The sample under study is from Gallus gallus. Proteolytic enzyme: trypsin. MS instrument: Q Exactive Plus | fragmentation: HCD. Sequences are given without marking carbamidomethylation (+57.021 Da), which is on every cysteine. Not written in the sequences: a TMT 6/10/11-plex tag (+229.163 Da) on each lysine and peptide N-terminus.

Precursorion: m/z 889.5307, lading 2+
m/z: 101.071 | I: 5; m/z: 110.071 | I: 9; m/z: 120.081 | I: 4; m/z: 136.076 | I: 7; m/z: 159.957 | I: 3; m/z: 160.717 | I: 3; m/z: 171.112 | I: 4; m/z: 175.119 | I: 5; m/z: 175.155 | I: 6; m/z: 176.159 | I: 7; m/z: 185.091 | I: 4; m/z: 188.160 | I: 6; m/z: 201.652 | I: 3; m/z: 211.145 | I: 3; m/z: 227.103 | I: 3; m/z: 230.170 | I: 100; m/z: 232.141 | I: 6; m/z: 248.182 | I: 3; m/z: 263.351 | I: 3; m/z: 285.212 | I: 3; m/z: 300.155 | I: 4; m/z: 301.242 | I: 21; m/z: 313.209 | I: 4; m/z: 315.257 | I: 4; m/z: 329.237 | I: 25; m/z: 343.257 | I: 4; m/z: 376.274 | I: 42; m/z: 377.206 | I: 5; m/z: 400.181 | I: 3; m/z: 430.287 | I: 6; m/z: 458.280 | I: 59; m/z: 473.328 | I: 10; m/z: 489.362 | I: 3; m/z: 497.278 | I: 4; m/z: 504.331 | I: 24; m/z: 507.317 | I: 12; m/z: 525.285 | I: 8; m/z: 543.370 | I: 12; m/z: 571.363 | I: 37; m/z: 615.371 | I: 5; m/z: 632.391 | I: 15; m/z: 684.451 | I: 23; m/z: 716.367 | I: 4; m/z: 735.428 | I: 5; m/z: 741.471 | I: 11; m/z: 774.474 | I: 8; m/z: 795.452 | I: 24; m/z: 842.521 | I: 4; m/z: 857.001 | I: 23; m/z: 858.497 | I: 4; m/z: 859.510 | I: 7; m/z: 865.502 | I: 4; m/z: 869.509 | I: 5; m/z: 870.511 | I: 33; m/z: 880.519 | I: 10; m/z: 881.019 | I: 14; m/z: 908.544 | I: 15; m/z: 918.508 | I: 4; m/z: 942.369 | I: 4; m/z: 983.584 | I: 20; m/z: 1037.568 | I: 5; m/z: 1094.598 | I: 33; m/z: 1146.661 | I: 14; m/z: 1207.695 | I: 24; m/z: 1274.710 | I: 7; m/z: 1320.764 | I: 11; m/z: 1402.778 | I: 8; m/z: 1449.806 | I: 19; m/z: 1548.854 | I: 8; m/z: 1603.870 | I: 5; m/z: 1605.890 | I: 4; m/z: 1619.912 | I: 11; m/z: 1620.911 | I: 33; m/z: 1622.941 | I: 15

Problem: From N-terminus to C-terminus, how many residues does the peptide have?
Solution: 11 residues in total.

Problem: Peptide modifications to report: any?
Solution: No, nothing to report.

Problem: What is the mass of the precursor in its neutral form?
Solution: 1777.047 Da = 2 × (m/z − 1.00728).

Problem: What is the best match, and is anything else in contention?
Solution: VEILGELYQQK
Estimated confidence: 0.99

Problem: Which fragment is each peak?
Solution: 376.27 y1 +K, 504.33 y2 +Q, 632.39 y3 +Q, 795.45 y4 +Y, 908.54 y5 +L, 1037.57 y6 +E, 1094.60 y7 +G, 1207.70 y8 +L, 1320.76 y9 +I, 1449.81 y10 +E, 329.24 b1 +V, 458.28 b2 +E, 571.36 b3 +I, 684.45 b4 +L, 741.47 b5 +G, 870.51 b6 +E, 983.58 b7 +L, 1146.66 b8 +Y, 1274.71 b9 +Q, 1402.78 b10 +Q, 615.37 y3-17, 301.24 a1, 430.29 a2, 543.37 a3, 880.52 prec-18(2+), 881.02 prec-17(2+), 171.11 internal LG, 300.16 internal LGE, 101.07 immonium Q, 136.08 immonium Y, 230.17 tag ion